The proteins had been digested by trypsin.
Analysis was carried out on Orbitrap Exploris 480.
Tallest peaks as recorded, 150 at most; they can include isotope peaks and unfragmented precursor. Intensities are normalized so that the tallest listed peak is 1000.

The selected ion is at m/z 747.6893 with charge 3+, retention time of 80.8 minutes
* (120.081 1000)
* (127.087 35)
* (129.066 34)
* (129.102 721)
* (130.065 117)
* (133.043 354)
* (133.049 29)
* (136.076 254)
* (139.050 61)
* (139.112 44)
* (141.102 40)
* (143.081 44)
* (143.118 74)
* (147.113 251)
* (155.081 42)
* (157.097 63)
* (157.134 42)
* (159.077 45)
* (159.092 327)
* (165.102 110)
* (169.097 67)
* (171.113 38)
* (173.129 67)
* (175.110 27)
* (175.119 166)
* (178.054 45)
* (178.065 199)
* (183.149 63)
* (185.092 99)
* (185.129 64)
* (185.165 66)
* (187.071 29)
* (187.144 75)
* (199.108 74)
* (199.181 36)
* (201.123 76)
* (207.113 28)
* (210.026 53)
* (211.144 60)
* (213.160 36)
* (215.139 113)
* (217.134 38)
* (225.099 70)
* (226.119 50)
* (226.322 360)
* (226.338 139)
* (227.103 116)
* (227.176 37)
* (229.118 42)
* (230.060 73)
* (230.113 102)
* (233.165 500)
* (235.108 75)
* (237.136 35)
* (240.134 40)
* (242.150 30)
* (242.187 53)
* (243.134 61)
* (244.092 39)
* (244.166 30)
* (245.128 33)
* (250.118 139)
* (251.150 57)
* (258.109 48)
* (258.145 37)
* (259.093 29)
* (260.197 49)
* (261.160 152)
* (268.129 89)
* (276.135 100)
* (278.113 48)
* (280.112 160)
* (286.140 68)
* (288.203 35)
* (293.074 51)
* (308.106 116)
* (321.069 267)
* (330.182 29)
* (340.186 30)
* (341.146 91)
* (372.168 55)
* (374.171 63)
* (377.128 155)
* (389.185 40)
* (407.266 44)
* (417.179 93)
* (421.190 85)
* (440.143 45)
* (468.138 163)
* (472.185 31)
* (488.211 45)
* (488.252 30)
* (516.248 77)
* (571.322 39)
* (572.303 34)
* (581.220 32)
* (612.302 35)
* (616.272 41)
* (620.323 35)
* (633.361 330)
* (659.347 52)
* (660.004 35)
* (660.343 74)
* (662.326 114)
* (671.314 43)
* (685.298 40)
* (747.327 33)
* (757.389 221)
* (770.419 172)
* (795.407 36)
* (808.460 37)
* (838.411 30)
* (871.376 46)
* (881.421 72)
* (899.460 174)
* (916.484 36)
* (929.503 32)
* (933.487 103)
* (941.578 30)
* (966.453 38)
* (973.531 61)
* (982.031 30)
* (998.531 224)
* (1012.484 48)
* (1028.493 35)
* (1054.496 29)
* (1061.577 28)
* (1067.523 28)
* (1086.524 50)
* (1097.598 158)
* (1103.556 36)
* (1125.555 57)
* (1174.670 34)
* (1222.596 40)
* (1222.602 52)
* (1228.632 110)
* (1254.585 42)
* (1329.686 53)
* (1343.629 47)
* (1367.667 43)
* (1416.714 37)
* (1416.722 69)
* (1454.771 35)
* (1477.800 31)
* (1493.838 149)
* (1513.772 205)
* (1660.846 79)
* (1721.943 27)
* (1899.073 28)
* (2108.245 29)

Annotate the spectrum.
147.11 y_1+ +K, 260.20 y_2+ +L, 407.27 y_3+ +F, 633.36 y_5+ +PE, 770.42 y_6+ +H, 899.46 y_7+ +E, 998.53 y_8+ +V, 1097.60 y_9+ +V, 1228.63 y_10+ +M, 1329.69 y_11+ +T, 1416.72 y_12+ +S, 1513.77 y_13+ +P, 757.39 y_13++, 1660.85 y_14+ +F, 261.16 b_2+ +LF, 421.19 b_3+ +C[Carbamidomethyl], 581.22 b_4+ +C[Carbamidomethyl], 129.10 y_1-H2O+, 242.19 y_2-H2O+, 233.17 a_2+, 268.13 internal-PST-H2O, 286.14 internal-PST, 330.18 internal-MVV, 374.17 internal-PEF, 417.18 internal-PSTM, 468.14 internal-FC[Carbamidomethyl]C[Carbamidomethyl], 516.25 internal-PSTMV, 120.08 Imm-F, 133.04 Imm-C(cam)

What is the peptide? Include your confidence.
#1 LFC[Carbamidomethyl]C[Carbamidomethyl]FPSTMVVEHPEFLK, probability 0.99